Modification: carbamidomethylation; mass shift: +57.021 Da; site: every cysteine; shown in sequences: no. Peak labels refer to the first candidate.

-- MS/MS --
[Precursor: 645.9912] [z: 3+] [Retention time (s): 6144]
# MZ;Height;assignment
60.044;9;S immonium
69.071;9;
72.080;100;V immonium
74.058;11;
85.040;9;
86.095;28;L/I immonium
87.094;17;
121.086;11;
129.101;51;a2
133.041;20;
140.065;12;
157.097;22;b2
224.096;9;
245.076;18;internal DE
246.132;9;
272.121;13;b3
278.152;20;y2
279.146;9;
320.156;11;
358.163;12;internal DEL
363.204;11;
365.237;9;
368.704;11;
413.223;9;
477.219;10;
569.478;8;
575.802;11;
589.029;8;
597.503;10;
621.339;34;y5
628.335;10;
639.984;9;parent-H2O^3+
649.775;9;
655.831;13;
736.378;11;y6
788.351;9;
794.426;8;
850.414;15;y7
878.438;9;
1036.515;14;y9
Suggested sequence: GVDELLCISVNDPFVMK
ID confidence: probable
Runners-up: none in contention
PTMs: only the fixed ones
Chemical formula: C85H138N20O27S2
Calculated mass: 1934.9482 Da
Share of listed intensity explained: 57%
Cleavages seen: 7 of 16
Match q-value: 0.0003
Protein match: Glutaredoxin-dependent peroxiredoxin (L484_001936, W9SEV0)
Position in protein: 70-86
Order not shown by the fragments: G1-V2, E4-I8, S9-V10, P13-V15, M16-K17

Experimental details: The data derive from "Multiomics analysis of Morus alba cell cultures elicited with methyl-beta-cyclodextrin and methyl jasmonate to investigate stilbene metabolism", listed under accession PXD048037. Sample species: Morus alba. Peptides were generated by digestion with trypsin. The measurements used 6550 iFunnel Q-TOF LC/MS as the mass spectrometer and CID for fragmentation.